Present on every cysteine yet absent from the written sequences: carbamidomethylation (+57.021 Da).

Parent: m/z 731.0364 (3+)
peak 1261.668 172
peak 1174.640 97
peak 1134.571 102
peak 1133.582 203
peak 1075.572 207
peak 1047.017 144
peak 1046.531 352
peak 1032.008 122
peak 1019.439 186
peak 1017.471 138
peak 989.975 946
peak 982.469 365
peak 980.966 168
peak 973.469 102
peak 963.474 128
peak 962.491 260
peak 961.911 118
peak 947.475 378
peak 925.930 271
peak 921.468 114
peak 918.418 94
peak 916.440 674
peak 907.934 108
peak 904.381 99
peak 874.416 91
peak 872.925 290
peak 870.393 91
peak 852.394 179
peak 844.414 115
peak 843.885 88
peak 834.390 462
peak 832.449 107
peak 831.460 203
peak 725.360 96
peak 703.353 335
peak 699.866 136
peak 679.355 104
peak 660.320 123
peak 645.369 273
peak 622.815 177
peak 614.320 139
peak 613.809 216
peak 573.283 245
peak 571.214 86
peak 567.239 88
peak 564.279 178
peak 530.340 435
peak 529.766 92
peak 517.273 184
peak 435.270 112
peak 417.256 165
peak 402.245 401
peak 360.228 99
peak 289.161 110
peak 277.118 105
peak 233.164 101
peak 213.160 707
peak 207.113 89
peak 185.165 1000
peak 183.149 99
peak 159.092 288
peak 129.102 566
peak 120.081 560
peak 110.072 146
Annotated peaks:
110.072 imm. H
120.081 imm. F
129.102 y1-H2O
159.092 imm. W
185.165 a2
213.160 b2
360.228 b3
417.256 y4
530.340 y5
645.369 y6
660.320 y18+++
699.866 y12++
725.360 p-NH3+++
831.460 y7
844.414 y15++
872.925 y16++
907.934 y17-NH3++
916.440 b17++
962.491 y8
980.966 y18-H2O++
989.975 y18++
1017.471 b10
1046.531 y19++
1075.572 y9
1174.640 y10
1261.668 y11
Ranked matches:
- VLFSGSSDHSVIMWDIGGRK (99%)
Error: -0.8 ppm; Share of listed intensity explained: 57%; Protein match: WD repeat and FYVE domain-containing protein 2 (WDFY2, Q96P53); Protein's organism: Homo sapiens; Order not shown by the fragments: S6-D8, G18-K20

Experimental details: Taxon: Homo sapiens. Cleaved with trypsin. The data were collected using HCD fragmentation.